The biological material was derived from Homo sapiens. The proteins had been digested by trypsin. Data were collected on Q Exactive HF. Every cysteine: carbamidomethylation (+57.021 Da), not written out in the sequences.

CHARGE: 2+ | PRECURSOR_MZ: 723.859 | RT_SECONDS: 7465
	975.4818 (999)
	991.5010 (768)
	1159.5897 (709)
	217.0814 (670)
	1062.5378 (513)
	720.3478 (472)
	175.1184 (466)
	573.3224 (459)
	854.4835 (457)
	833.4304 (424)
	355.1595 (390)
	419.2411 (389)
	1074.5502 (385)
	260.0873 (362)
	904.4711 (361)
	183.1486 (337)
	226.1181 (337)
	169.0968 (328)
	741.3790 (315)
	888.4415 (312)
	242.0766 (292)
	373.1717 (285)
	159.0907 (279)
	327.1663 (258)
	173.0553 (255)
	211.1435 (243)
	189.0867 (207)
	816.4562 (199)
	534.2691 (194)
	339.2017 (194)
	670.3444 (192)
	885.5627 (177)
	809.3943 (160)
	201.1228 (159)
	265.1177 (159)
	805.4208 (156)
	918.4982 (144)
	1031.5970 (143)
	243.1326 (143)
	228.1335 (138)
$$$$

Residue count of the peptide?
13 residues in total.

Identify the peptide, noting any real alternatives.
TDAPASALWDIMR
Probability correct: 99%

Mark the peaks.
159.0907 = W immonium; 169.0968 = int. AP; 175.1184 = y1; 189.0867 = a2; 217.0814 = b2; 327.1663 = int. APAS; 355.1595 = int. DAPA; 419.2411 = y3; 534.2691 = y4; 720.3478 = y5; 833.4304 = y6; 904.4711 = y7; 991.5010 = y8; 1062.5378 = y9; 1159.5897 = y10

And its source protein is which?
tRNA (guanine(26)-N(2))-dimethyltransferase (TRMT1, Q9NXH9), residues 488 to 500.

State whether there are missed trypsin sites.
No.

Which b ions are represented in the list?
b2.

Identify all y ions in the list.
y1, y3, y4, y5, y6, y7, y8, y9 and y10.